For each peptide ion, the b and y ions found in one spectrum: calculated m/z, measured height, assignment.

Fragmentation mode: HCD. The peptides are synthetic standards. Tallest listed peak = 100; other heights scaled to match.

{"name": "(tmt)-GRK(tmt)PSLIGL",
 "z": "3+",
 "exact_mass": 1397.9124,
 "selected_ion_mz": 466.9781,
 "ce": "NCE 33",
 "ms2": [[132.102, 54, "y1"], [189.123, 100, "y2"], [222.150, 8, "b2^2"], [302.207, 11, "y3"], [400.779, 27, "b3^2"], [443.293, 8, "b2"], [492.821, 14, "b5^2"], [549.363, 97, "b6^2"], [556.871, 14, "y8^2"], [599.376, 14, "y6"], [605.905, 62, "b7^2"], [634.416, 43, "b8^2"]]}

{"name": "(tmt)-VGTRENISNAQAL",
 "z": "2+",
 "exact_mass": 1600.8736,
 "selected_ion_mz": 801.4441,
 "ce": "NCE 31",
 "ms2": [[132.102, 3, "y1"], [203.139, 3, "y2"], [329.239, 8, "b1"], [331.198, 2, "y3"], [386.260, 1, "b2"], [443.751, 2, "b6^2"], [500.293, 4, "b7^2"], [543.809, 4, "b8^2"], [600.830, 13, "b9^2"], [636.349, 21, "b10^2"], [643.409, 1, "b4"], [700.378, 100, "b11^2"], [735.897, 55, "b12^2"], [772.451, 2, "b5"], [886.494, 1, "b6"], [999.578, 3, "b7"], [1086.610, 2, "b8"], [1200.653, 4, "b9"], [1271.691, 6, "b10"], [1273.650, 6, "y12"], [1399.749, 2, "b11"]]}

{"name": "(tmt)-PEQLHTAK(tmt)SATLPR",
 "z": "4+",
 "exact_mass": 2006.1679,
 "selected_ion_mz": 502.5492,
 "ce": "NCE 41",
 "ms2": [[175.119, 60, "y1"], [272.172, 13, "y2"], [358.227, 3, "y8^3"], [385.256, 5, "y3"], [417.737, 5, "b5^2"], [437.596, 4, "y10^3"], [455.275, 6, "b8^3"], [456.266, 61, "b2"], [468.261, 8, "b6^2"], [484.285, 6, "b9^3"], [486.303, 8, "y4"], [501.319, 12, "y7^2"], [536.837, 41, "y8^2"], [557.341, 12, "y5"], [584.324, 100, "b3"], [587.361, 78, "y9^2"], [611.693, 4, "b13^3"], [644.373, 14, "y6"], [655.891, 24, "y10^2"], [697.408, 40, "b4"]]}

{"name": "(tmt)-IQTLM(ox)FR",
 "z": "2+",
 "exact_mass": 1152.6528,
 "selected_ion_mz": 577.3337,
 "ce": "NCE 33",
 "ms2": [[175.119, 96, "y1"], [322.187, 35, "y2"], [343.254, 86, "b1"], [469.223, 4, "y3"], [471.313, 43, "b2"], [572.361, 77, "b3"], [582.307, 6, "y4"], [683.354, 12, "y5"], [685.445, 100, "b4"], [811.413, 37, "y6"], [832.480, 50, "b5"], [979.548, 13, "b6"]]}

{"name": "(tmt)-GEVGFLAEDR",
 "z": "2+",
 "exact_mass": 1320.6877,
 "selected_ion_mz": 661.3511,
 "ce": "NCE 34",
 "ms2": [[175.119, 100, "y1"], [287.192, 7, "b1"], [290.146, 65, "y2"], [416.234, 26, "b2"], [419.188, 2, "y3"], [490.226, 4, "y4"], [515.303, 11, "b3"], [572.324, 12, "b4"], [603.310, 3, "y5"], [719.393, 25, "b5"], [750.378, 2, "y6"], [807.400, 7, "y7"], [832.477, 15, "b6"], [903.514, 11, "b7"], [906.468, 8, "y8"], [1032.556, 13, "b8"], [1035.510, 2, "y9"], [1147.583, 18, "b9"]]}

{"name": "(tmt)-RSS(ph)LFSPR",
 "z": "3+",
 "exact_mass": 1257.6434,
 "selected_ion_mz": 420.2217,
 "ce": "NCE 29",
 "ms2": [[175.119, 33, "y1"], [180.106, 4, "y3^2"], [193.639, 19, "b1^2"], [237.155, 27, "b2^2"], [253.640, 13, "y4^2"], [272.172, 70, "y2"], [320.654, 30, "b3^2"], [359.204, 88, "y3"], [386.271, 2, "b1"], [450.731, 8, "b5^2"], [494.247, 9, "b6^2"], [506.272, 100, "y4"], [619.356, 58, "y5"]]}

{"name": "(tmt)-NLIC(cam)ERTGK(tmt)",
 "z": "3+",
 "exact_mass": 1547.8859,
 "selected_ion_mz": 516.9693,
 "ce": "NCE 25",
 "ms2": [[267.676, 13, "y3^2"], [344.213, 33, "b1"], [345.727, 100, "y4^2"], [376.276, 17, "y1"], [410.248, 15, "y5^2"], [433.297, 64, "y2"], [457.297, 40, "b2"], [490.263, 12, "y6^2"], [508.281, 78, "b6^2"], [534.345, 82, "y3"], [546.805, 22, "y7^2"], [558.805, 11, "b7^2"], [570.381, 59, "b3"], [603.347, 43, "y8^2"], [730.412, 25, "b4"], [859.455, 50, "b5"]]}

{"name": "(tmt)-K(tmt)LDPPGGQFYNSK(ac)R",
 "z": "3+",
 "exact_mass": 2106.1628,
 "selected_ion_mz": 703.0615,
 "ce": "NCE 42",
 "ms2": [[175.119, 6, "y1"], [294.218, 10, "b1^2"], [345.224, 2, "y2"], [350.760, 5, "b2^2"], [408.273, 100, "b3^2"], [432.257, 2, "y3"], [456.800, 2, "b4^2"], [546.299, 2, "y4"], [587.428, 3, "b1"], [626.377, 1, "b8^2"], [709.363, 2, "y5"], [815.539, 5, "b3"], [856.431, 2, "y6"], [1098.533, 3, "y9"], [1195.585, 3, "y10"], [1292.638, 11, "y11"]]}

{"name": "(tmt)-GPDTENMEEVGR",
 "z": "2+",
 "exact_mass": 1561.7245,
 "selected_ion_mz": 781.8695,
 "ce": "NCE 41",
 "ms2": [[175.119, 100, "y1"], [232.140, 23, "y2"], [287.192, 37, "b1"], [331.209, 58, "y3"], [460.251, 35, "y4"], [499.271, 87, "b3"], [589.294, 13, "y5"], [600.319, 28, "b4"], [720.334, 14, "y6"], [729.362, 46, "b5"], [834.377, 28, "y7"], [843.405, 73, "b6"], [974.445, 21, "b7"], [1064.468, 68, "y9"], [1103.488, 29, "b8"], [1179.495, 10, "y10"], [1232.530, 21, "b9"], [1276.547, 16, "y11"], [1388.620, 20, "b11"]]}

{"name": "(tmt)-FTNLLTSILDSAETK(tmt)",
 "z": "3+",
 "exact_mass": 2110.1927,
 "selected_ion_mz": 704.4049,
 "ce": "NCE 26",
 "ms2": [[376.276, 42, "y1"], [477.323, 48, "y2"], [496.777, 5, "y7^2"], [592.329, 8, "b3"], [606.366, 75, "y3"], [677.403, 27, "y4"], [705.413, 100, "b4"], [764.435, 23, "y5"], [818.497, 22, "b5"], [879.462, 45, "y6"], [919.545, 16, "b6"], [992.546, 26, "y7"], [1006.577, 21, "b7"], [1119.661, 15, "b8"], [1232.745, 5, "b9"], [1347.772, 4, "b10"]]}